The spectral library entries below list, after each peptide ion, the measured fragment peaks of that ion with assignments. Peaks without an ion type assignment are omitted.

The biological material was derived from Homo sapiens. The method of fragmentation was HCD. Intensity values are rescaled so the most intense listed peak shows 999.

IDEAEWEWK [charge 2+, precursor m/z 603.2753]
129.102 153 y1-H2O
130.086 154 y1-NH3
147.112 250 y1
159.091 337 immonium W
173.091 32 int(EA-CO)
183.076 88 int(EA-H2O)
201.086 135 int(EA)
201.123 678 a2
217.081 100 int(DE-CO)
229.118 953 b2
245.076 346 int(DE)
315.180 81 y2-H2O
316.165 141 y2-NH3
330.128 86 int(EAE)
330.164 50 a3
333.191 999 y2
340.149 38 b3-H2O
358.159 147 b3
387.165 85 int(AEW)
444.222 406 y3-H2O
462.232 209 y3
502.205 70 int(WEW)
516.207 176 int(EAEW)
648.312 592 y4
759.344 173 y5-H2O
777.355 345 y5
848.389 486 y6
959.416 215 y7-H2O
977.433 615 y7
1092.461 837 y8
Confidence in the match: 99%

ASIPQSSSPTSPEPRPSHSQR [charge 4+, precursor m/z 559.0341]
159.078 23 b2
175.120 28 y1
198.125 34 int(PQ-CO)
199.110 46 int(PT)
226.120 248 int(PQ)
227.104 46 int(PE)
254.152 165 b3-H2O
313.153 50 int(PQS)
397.543 292 y10³⁺
426.553 38 y11³⁺
426.889 49 y11³⁺+i
482.761 999 y8²⁺
492.585 128 y13³⁺
547.283 45 y9²⁺
595.810 889 y10²⁺
639.326 508 y11²⁺
654.656 356 y18³⁺
689.847 235 y12²⁺
738.380 394 y13²⁺
781.894 147 y14²⁺
825.412 156 y15²⁺
868.922 547 y16²⁺
932.953 119 y17²⁺
Confidence in the match: 99%

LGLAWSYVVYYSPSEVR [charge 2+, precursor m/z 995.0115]
136.076 49 immonium Y
159.092 78 immonium W
242.151 71 int(GLA)
274.189 55 y2
284.196 330 b3
355.236 81 b4
428.230 105 int(GLAW)
513.318 81 a5
541.317 96 b5
587.314 405 y5
610.340 82 b6-H2O
674.346 537 y6
773.395 84 b7-H2O
837.409 604 y7
1000.473 894 y8
1099.541 999 y9
1198.606 530 y10
1361.671 372 y11
1448.704 662 y12
Confidence in the match: 99%

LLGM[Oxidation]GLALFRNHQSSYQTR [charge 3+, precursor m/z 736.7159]
120.081 51 immonium F
136.076 134 immonium Y
175.119 132 y1
199.181 642 a2
227.176 237 b2
284.197 151 b3
638.812 98 y10²⁺
699.024 117 y18³⁺
699.358 172 y18³⁺+i
712.342 284 y11²⁺
715.382 117 parent-CH4SO³⁺
741.351 196 y6
760.382 50 y12-NH3²⁺
768.885 209 y12²⁺
795.895 90 y13-NH3²⁺
804.405 541 y13²⁺
860.951 200 y14²⁺
869.413 107 y7
880.944 99 y15-NH3²⁺
889.458 605 y15²⁺
930.972 48 y16-CH4SO²⁺
931.476 99 y16-CH4SO²⁺+i
959.488 999 y17-CH4SO²⁺
962.982 92 y16²⁺
982.972 93 y17-NH3²⁺
991.486 542 y17²⁺
991.988 758 y17²⁺+i
1016.028 115 y18-CH4SO²⁺
1048.028 89 y18²⁺
Confidence in the match: 99%

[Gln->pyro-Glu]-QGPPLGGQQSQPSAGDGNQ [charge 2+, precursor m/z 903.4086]
101.071 42 immonium Q
130.050 64 y1-NH3
147.077 155 y1
216.098 31 int(QS)
226.119 41 int(QP)
238.120 49 a3
244.093 49 y2-NH3
261.120 64 y2
266.114 432 b3
301.115 52 y3-NH3
318.141 42 y3
335.172 311 a4
344.120 48 int(GDGN)
363.167 480 b4
371.169 47 int(GGQQ)
415.157 41 y4-H2O
428.178 161 int(PSAGD)
433.168 43 y4
448.256 420 a5
473.163 56 y5-NH3
476.251 476 b5
490.190 97 y5
533.272 271 b6
544.201 43 y6-NH3
550.298 71 int(PPLGGQ)
561.228 95 y6
590.294 90 b7
648.259 31 y7
718.350 90 b8
727.300 162 y8-H2O
728.286 204 y8-NH3
745.311 999 y8
828.400 35 b9-H2O
829.391 30 b9-NH3
846.410 182 b9
855.361 46 y9-H2O
915.432 37 b10-H2O
933.442 89 b10
1043.488 30 b11-H2O
Confidence in the match: 99%

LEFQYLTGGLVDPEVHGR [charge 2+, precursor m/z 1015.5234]
101.071 25 immonium Q
110.071 36 immonium H
120.081 117 immonium F
136.075 28 immonium Y
175.119 45 y1
215.139 52 a2
232.141 49 y2
243.134 204 b2
264.135 24 int(QY-CO)
276.134 178 int(FQ)
277.154 42 int(YL)
292.130 27 int(QY)
352.170 21 y3-NH3
369.200 67 y3
387.165 28 int(EFQ-H2O)
390.203 44 b3
405.175 42 int(EFQ)
405.213 23 int(QYL)
439.197 63 int(FQY)
468.268 70 y4
490.264 16 a4
518.262 53 b4
568.240 20 int(EFQY)
653.330 21 a5
677.333 35 y6-NH3
681.326 38 b5
694.363 999 y6
809.389 71 y7
908.454 56 y8
1078.564 78 y10
1135.585 219 y11
1219.602 26 y12-NH3
1236.631 218 y12
1349.715 95 y13
1512.777 45 y14
Confidence in the match: 99%